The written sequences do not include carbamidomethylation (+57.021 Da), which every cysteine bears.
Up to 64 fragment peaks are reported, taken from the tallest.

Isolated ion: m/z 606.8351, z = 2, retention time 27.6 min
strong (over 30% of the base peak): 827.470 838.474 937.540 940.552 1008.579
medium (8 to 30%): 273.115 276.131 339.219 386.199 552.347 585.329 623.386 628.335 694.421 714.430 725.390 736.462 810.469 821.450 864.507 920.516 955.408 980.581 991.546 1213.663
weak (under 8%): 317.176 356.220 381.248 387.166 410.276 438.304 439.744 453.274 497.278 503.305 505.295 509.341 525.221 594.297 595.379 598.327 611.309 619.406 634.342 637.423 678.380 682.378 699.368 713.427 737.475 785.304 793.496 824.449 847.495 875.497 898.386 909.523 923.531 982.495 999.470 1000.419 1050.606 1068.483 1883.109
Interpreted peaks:
  276.13 y(2)+ +AW
  585.33 y(5)+ +PIV
  713.43 y(6)+ +K
  827.47 y(7)+ +N
  940.55 y(8)+ +I
  273.12 b(3)+ +SGQ
  386.20 b(4)+ +I
  628.34 b(6)+ +NK
  725.39 b(7)+ +P
  838.47 b(8)+ +I
  937.54 b(9)+ +V
  1008.58 b(10)+ +A
  923.53 y(8)-NH3+
  611.31 b(6)-NH3+
  821.45 b(8)-NH3+
  920.52 b(9)-NH3+
  991.55 b(10)-NH3+
  980.58 a(10)+
  598.33 prec-NH3++
  381.25 internal PIVA
  438.30 internal KPIV
  453.27 internal INKP
Top hit: SGQINKPIVAW
P(correct): 99%
Not ruled out: none
Modifications: none; Precursor error: -8.7 ppm; Explained intensity: 64%; Protein match: ATP citrate synthase (PDIGIT_LOCUS504, A0A9W4XD58); Location: 285-295; Protein's organism: Periconia digitata; Measured neutral mass: 1211.656 Da; Termini: one end was not made by the enzyme; Order not fixed by the main ion series: S1-Q3

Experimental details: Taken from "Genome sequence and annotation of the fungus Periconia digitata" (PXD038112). The sample material stems from Periconia digitata. The sample: strain: Y3 (CNCM I-4278); material: mycelium. The protease here was trypsin. Which instrument? timsTOF Pro.